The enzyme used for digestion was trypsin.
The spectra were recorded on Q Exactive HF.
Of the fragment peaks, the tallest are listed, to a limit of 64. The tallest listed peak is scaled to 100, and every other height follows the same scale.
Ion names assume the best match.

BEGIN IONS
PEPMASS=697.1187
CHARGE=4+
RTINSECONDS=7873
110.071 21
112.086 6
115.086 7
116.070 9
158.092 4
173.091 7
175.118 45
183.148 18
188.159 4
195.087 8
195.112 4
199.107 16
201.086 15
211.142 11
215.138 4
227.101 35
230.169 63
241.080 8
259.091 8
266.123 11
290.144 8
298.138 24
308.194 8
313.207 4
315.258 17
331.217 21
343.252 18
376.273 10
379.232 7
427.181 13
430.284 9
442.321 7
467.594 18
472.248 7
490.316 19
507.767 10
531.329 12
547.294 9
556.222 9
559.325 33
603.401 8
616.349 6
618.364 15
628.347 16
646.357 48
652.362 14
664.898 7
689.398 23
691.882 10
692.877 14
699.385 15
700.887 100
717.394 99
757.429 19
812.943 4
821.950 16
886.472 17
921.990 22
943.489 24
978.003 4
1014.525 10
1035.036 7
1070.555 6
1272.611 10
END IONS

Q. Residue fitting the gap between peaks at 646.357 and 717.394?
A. The observed gap, 71.037, agrees with the residue mass of alanine (A), 71.037.

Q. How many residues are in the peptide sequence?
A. It contains 24 residues.

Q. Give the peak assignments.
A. imm(H) at 110.071, imm(R-17) at 112.086, y1-17 at 158.092, internal-EA-28 at 173.091, y1 at 175.118, internal-LP-28 at 183.148, internal-HG at 195.087, internal-PP at 195.112, internal-PE-28 at 199.107, internal-EA at 201.086, internal-LP at 211.142, internal-IT at 215.138, internal-PE at 227.101, whole tag at 230.169, internal-EE-18 at 241.080, internal-EE at 259.091, internal-AHG at 266.123, internal-APE at 298.138, internal-LPP at 308.194, y2-18 at 313.207, a1 at 315.258, y2 at 331.217, b1 at 343.252, internal-PPIA at 379.232, internal-PEAE at 427.181, b2 at 430.284, y13^3+ at 467.594, a3 at 531.329, y4 at 547.294, internal-PEAEE at 556.222, b3 at 559.325, a4 at 618.364, b4-18 at 628.347, b4 at 646.357, y12^2+ at 652.362, a5 at 689.398, y13-18^2+ at 691.882, b5-18 at 699.385, y13^2+ at 700.887, b5 at 717.394, y6 at 757.429, y15-18^2+ at 812.943, y15^2+ at 821.950, y16^2+ at 886.472, y17^2+ at 921.990, b7 at 943.489, y18-17^2+ at 978.003, b8 at 1014.525, y19^2+ at 1035.036, y20^2+ at 1070.555, b10 at 1272.611

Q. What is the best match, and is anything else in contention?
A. {"(tmt)-ISESAPEAEELPPIAHGAPITDRR": 0.99}

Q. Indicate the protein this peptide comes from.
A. Protein IMPACT (Impact, Q5GFD9, Rattus norvegicus), residues 158 to 181.